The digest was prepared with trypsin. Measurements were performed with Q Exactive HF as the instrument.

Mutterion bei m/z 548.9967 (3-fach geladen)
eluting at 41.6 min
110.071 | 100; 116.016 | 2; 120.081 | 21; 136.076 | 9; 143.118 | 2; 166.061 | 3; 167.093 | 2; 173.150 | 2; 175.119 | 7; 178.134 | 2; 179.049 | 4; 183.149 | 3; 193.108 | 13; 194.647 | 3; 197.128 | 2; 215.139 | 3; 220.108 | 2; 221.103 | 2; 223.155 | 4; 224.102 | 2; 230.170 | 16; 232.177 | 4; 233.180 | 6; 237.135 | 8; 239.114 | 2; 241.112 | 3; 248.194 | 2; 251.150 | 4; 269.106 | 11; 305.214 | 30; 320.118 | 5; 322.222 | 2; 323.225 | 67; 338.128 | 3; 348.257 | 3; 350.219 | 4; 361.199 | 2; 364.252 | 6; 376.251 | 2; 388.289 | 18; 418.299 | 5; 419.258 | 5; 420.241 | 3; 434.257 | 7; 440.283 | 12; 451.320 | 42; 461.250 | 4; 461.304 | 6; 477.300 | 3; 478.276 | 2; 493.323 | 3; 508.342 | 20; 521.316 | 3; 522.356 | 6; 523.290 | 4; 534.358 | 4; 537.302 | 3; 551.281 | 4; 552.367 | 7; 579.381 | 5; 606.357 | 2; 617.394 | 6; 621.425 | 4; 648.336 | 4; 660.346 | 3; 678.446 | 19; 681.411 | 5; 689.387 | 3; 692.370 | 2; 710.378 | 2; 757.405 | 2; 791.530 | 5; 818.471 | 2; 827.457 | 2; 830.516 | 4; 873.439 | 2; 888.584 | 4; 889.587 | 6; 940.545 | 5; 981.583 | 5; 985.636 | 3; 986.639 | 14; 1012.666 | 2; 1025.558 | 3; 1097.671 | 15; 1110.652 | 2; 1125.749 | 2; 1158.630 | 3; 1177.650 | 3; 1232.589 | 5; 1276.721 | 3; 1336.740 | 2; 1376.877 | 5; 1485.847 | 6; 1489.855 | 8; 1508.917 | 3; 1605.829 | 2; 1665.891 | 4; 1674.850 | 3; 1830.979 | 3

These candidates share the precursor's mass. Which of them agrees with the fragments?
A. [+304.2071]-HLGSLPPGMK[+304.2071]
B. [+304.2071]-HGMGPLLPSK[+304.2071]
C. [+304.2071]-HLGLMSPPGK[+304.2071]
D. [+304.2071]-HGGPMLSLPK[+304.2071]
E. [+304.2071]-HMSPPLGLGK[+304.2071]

The peptide is [+304.2071]-HMSPPLGLGK[+304.2071] (E).

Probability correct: 99%
Matched peaks: y1 451.32, y2 508.34, y3 621.43, y4 678.45, y5 791.53, y6 888.58, y7 985.64, y7²⁺ 493.32, b3 660.35, b4 757.41, immonium H 110.07, intact tag 305.21